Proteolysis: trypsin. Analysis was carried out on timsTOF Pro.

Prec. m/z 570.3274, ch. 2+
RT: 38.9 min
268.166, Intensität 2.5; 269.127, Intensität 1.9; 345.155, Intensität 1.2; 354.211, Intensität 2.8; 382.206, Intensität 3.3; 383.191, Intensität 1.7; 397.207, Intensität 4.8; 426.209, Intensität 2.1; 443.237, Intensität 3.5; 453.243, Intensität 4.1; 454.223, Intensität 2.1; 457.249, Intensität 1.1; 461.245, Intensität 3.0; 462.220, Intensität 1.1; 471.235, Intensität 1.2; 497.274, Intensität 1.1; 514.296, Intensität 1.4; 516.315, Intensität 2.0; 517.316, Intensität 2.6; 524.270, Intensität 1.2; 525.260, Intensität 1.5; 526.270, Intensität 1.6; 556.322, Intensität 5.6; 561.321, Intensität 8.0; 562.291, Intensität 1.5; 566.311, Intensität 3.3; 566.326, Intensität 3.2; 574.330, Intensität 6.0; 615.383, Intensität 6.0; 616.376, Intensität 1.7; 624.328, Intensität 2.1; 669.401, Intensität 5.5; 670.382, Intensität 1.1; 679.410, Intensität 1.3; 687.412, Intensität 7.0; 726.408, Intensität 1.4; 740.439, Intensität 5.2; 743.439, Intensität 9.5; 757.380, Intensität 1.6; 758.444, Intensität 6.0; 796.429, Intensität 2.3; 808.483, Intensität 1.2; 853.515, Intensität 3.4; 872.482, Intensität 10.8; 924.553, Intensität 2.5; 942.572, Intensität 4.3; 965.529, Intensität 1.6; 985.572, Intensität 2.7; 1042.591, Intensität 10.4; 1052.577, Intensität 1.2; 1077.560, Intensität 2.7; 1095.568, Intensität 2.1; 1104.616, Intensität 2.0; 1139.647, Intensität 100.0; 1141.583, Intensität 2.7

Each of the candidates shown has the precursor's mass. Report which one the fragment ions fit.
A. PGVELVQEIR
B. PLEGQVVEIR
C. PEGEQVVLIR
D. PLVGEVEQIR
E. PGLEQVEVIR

Option E. Ion matches (b and y): 4 for A, 8 for B, 2 for C, 2 for D and 11 for E.

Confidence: 99%
Fragment assignments:
- 1139.647: parent
- 872.482: y7
- 1042.591: y9
- 743.439: y6
- 561.321: parent-H2O++
- 615.383: y5
- 397.207: b4
- 985.572: y8
- 268.166: b3
- 624.328: b6
- 516.315: y4
- 965.529: b9
- 525.260: b5
- 726.408: y6-NH3
- 497.274: a5